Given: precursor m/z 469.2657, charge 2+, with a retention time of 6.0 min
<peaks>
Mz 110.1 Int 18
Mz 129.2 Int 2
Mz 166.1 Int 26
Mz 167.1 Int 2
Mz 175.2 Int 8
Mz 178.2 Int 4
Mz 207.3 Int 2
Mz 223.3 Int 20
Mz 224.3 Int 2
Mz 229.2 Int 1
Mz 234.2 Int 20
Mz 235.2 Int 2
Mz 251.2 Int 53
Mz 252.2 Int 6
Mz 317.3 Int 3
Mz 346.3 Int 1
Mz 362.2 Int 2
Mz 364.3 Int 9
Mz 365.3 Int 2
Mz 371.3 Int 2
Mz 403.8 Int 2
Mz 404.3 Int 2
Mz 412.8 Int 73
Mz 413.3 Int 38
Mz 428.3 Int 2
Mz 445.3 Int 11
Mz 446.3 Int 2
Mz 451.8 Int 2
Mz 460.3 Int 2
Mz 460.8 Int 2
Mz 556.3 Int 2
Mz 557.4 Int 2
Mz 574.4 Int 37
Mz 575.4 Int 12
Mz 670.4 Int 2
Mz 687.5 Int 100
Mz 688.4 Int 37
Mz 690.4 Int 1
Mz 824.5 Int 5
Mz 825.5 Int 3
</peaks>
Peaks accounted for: y1 = 175.2; y3 = 317.3; y4 = 445.3; y5 = 574.4; y6 = 687.5; y7 = 824.5; y7²⁺ = 412.8; b2 = 251.2; b3 = 364.3; y6-NH3 = 670.4; b2-NH3 = 234.2; a2 = 223.3; immonium H = 110.1; b3 M+1 = 365.3; y4 M+1 = 446.3; y5 M+1 = 575.4; y6 M+1 = 688.4; y7 M+1 = 825.5
Suggested sequence: IHLEQAAR
Confidence: 99%
Mods: none
Calculated monoisotopic mass: 936.5141 Da
Error: +2.9 ppm
Matched intensity: 80%
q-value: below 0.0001
Protein match: TATA-box-binding protein (tbp, A9A365)
Residues the ladder does not order: none

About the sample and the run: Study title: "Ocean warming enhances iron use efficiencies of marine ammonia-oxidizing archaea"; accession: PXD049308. Source species: Nitrosopumilus maritimus SCM1. Sample conditions: strain: SCM1; material: whole cells; medium: trace metal clean medium with 1 mM ammonia. Digestion of the proteins employed trypsin. Recorded on Orbitrap Fusion. Fragment tolerance: 0.5 m/z.